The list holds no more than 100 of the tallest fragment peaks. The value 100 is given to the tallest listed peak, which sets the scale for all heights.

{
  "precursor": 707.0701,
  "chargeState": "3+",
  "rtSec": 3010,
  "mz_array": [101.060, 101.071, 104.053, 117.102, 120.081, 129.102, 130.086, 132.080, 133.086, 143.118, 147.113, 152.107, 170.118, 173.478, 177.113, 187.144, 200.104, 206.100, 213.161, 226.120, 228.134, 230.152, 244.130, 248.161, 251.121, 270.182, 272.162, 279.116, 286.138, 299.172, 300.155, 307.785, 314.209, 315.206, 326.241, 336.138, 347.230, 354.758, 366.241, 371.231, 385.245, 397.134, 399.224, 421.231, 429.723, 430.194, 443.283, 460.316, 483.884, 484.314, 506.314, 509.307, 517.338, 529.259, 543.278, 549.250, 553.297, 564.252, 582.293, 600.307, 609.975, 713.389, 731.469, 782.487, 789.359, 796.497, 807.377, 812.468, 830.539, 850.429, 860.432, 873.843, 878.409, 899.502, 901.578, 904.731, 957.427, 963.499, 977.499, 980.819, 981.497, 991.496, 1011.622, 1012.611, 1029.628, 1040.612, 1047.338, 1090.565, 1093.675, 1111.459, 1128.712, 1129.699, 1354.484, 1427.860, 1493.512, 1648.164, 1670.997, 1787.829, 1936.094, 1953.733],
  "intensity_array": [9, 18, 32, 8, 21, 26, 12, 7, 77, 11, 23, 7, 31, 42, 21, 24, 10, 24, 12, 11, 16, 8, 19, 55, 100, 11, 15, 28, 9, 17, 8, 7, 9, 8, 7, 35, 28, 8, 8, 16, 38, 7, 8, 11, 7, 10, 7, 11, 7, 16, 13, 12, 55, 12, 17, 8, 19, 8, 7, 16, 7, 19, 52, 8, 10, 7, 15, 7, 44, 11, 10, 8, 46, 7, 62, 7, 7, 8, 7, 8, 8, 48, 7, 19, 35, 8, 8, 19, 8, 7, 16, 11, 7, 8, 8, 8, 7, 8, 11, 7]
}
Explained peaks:
Imm-Q	101.071
Imm-M	104.053
Imm-F	120.081
y1-H2O	129.102
y1-NH3	130.086
y1	147.113
QA internal	200.104
IV internal	213.161
VQ internal	228.134
y2-H2O	230.152
DK internal	244.130
y2	248.161
a2	251.121
GLV internal	270.182
K(hib)G internal	272.162
b2	279.116
VQA internal	299.172
DAI internal	300.155
VK(hib) internal	314.209
b3	336.138
y3	347.230
y6²⁺	366.241
VK(hib)G internal	371.231
AVK(hib) internal	385.245
DAIV internal	399.224
DKDA internal	430.194
y4-NH3	443.283
y4	460.316
VK(hib)GL internal	484.314
y9-H2O²⁺	506.314
y5	517.338
b5	564.252
y6	731.469
b7-H2O	789.359
b7	807.377
y7	830.539
b8	878.409
y8	901.578
a9	963.499
b9	991.496
y9-H2O	1011.622
y9-NH3	1012.611
y9	1029.628
b10	1090.565
y10	1128.712
y13	1427.860
y15	1670.997
ID: MFGIDKDAIVQAVK(hib)GLVTK
Confidence: very likely
PTMs: hydroxyisobutyrylation on K14 | Share of listed intensity explained: 63% | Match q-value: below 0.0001 | Protein match: Transketolase (Tkt, P40142) | Position in protein: 604-622 | Observed mass: 2118.188 Da | Order not shown by the fragments: M1-F2

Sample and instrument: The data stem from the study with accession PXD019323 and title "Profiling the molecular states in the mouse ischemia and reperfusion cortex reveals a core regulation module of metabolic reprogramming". Sample from Mus musculus. Digest: trypsin. Recorded with HCD fragmentation (instrument: Q Exactive Plus).